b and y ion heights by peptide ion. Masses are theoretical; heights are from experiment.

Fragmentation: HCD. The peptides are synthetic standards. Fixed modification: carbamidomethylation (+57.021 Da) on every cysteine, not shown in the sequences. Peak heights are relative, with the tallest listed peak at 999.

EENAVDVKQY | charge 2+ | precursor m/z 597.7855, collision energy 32
m/z 182.081 intensidad 341 "y1",
m/z 259.092 intensidad 463 "b2",
m/z 310.140 intensidad 390 "y2",
m/z 373.135 intensidad 341 "b3",
m/z 438.235 intensidad 999 "y3",
m/z 444.173 intensidad 268 "b4",
m/z 537.303 intensidad 414 "y4",
m/z 543.241 intensidad 49 "b5",
m/z 652.330 intensidad 682 "y5",
m/z 658.268 intensidad 97 "b6",
m/z 751.398 intensidad 439 "y6",
m/z 757.336 intensidad 49 "b7",
m/z 822.436 intensidad 171 "y7",
m/z 936.479 intensidad 171 "y8",
m/z 1013.490 intensidad 24 "b9"

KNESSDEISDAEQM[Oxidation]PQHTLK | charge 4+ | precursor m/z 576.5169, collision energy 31
m/z 147.113 intensidad 290 "y1",
m/z 230.114 intensidad 40 "b4^2",
m/z 260.197 intensidad 70 "y2",
m/z 361.245 intensidad 80 "y3",
m/z 362.211 intensidad 30 "y6^2",
m/z 372.188 intensidad 60 "b3",
m/z 435.729 intensidad 40 "y7^2",
m/z 495.722 intensidad 60 "b9^2",
m/z 498.303 intensidad 110 "y4",
m/z 499.758 intensidad 70 "y8^2",
m/z 546.252 intensidad 90 "b5",
m/z 548.263 intensidad 50 "y14^3",
m/z 564.279 intensidad 90 "y9^2",
m/z 599.798 intensidad 310 "y10^2",
m/z 657.311 intensidad 220 "y11^2",
m/z 661.279 intensidad 370 "b6",
m/z 700.827 intensidad 889 "y12^2",
m/z 723.415 intensidad 529 "y6",
m/z 757.369 intensidad 120 "y13^2",
m/z 790.321 intensidad 999 "b7",
m/z 821.891 intensidad 40 "y14^2",
m/z 870.450 intensidad 150 "y7",
m/z 903.405 intensidad 90 "b8",
m/z 998.509 intensidad 80 "y8",
m/z 1127.551 intensidad 40 "y9"

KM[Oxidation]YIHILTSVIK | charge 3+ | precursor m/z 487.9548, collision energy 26
m/z 147.113 intensidad 692 "y1",
m/z 260.197 intensidad 230 "y2",
m/z 345.176 intensidad 845 "b5^2",
m/z 401.718 intensidad 384 "b6^2",
m/z 455.790 intensidad 77 "y8^2",
m/z 547.345 intensidad 538 "y5",
m/z 552.285 intensidad 307 "b4",
m/z 593.863 intensidad 154 "y10^2",
m/z 601.834 intensidad 154 "b10^2",
m/z 658.376 intensidad 77 "b11^2",
m/z 660.429 intensidad 999 "y6",
m/z 667.381 intensidad 384 "y11^2",
m/z 689.344 intensidad 615 "b5",
m/z 773.513 intensidad 461 "y7"

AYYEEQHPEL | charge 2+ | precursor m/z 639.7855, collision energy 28
m/z 132.102 intensidad 10 "y1",
m/z 235.108 intensidad 390 "b2",
m/z 358.197 intensidad 200 "y3",
m/z 398.171 intensidad 80 "b3",
m/z 495.256 intensidad 140 "y4",
m/z 522.735 intensidad 210 "y8^2",
m/z 527.214 intensidad 30 "b4",
m/z 604.267 intensidad 50 "y9^2",
m/z 623.315 intensidad 90 "y5",
m/z 656.256 intensidad 20 "b5",
m/z 752.357 intensidad 330 "y6",
m/z 784.315 intensidad 20 "b6",
m/z 881.400 intensidad 569 "y7",
m/z 921.374 intensidad 20 "b7",
m/z 1044.463 intensidad 999 "y8",
m/z 1207.527 intensidad 30 "y9"

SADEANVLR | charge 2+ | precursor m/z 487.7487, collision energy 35
m/z 159.076 intensidad 539 "b2",
m/z 175.119 intensidad 300 "y1",
m/z 274.103 intensidad 240 "b3",
m/z 288.203 intensidad 190 "y2",
m/z 387.271 intensidad 130 "y3",
m/z 403.146 intensidad 30 "b4",
m/z 501.314 intensidad 360 "y4",
m/z 572.352 intensidad 759 "y5",
m/z 701.394 intensidad 470 "y6",
m/z 816.421 intensidad 999 "y7",
m/z 887.458 intensidad 60 "y8"

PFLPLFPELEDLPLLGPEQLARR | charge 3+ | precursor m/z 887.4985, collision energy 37
m/z 175.119 intensidad 210 "y1",
m/z 245.128 intensidad 999 "b2",
m/z 358.213 intensidad 290 "b3",
m/z 455.265 intensidad 70 "b4",
m/z 568.349 intensidad 50 "b5",
m/z 625.372 intensidad 120 "y11^2",
m/z 681.914 intensidad 669 "y12^2",
m/z 715.418 intensidad 50 "b6",
m/z 739.428 intensidad 100 "y13^2",
m/z 803.949 intensidad 60 "y14^2",
m/z 860.491 intensidad 170 "y15^2",
m/z 869.495 intensidad 50 "y7",
m/z 925.013 intensidad 50 "y16^2",
m/z 926.517 intensidad 60 "y8",
m/z 973.539 intensidad 719 "y17^2",
m/z 1047.073 intensidad 190 "y18^2",
m/z 1103.615 intensidad 120 "y19^2",
m/z 1152.141 intensidad 819 "y20^2",
m/z 1208.684 intensidad 110 "y21^2",
m/z 1249.738 intensidad 140 "y11",
m/z 1362.822 intensidad 90 "y12",
m/z 1477.849 intensidad 40 "y13"

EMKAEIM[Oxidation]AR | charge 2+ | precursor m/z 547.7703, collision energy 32
m/z 175.119 intensidad 90 "y1",
m/z 246.156 intensidad 60 "y2",
m/z 261.090 intensidad 50 "b2",
m/z 389.185 intensidad 30 "b3",
m/z 393.191 intensidad 140 "y3",
m/z 417.729 intensidad 729 "y7^2",
m/z 425.196 intensidad 20 "b7^2",
m/z 460.222 intensidad 100 "b4",
m/z 483.249 intensidad 230 "y8^2",
m/z 506.276 intensidad 280 "y4",
m/z 589.265 intensidad 30 "b5",
m/z 635.318 intensidad 529 "y5",
m/z 706.355 intensidad 999 "y6",
m/z 834.450 intensidad 280 "y7"